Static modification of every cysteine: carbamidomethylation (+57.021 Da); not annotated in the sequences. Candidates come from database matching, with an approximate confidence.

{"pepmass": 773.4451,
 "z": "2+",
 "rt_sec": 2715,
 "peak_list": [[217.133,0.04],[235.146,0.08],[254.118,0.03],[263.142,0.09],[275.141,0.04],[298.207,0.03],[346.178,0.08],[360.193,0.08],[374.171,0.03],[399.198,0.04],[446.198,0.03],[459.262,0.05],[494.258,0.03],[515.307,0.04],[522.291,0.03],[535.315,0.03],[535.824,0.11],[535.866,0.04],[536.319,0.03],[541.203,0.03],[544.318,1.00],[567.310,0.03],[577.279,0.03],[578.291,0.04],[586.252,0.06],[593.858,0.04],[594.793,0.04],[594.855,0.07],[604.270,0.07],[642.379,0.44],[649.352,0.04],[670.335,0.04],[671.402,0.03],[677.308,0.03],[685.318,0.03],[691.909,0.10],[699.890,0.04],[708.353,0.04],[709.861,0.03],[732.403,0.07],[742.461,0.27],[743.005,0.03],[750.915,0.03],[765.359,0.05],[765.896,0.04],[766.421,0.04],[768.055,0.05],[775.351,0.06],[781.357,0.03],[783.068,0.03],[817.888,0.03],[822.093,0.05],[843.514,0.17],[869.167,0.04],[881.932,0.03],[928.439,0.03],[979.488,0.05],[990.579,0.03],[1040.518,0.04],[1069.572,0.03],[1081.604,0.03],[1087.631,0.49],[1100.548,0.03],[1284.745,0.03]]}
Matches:
1. YVPVPFTPLMIIR (confidence 0.50)
2. YVPVPFTPLMLIR (confidence 0.50)
Interpreted peaks (first sequence): 544.318 y9++; 1087.631 y9; 642.379 y11++; 742.461 y6; 843.514 y7; 691.909 y12++; 263.142 b2; 235.146 a2; 360.193 b3; 346.178 int PFT; 459.262 b4; 593.858 y10++; 515.307 y4-NH3; 535.315 y9-H2O++; 990.579 y8

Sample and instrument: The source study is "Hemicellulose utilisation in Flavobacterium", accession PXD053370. This sample is of Flavobacterium sp. F52 origin. Recorded for this sample: strain: DSM2064 (UW101); material: whole cells; medium: minimal A medium with xyloglucan. The proteins were cleaved with trypsin. The mass spectrometer used for acquisition was Orbitrap Fusion.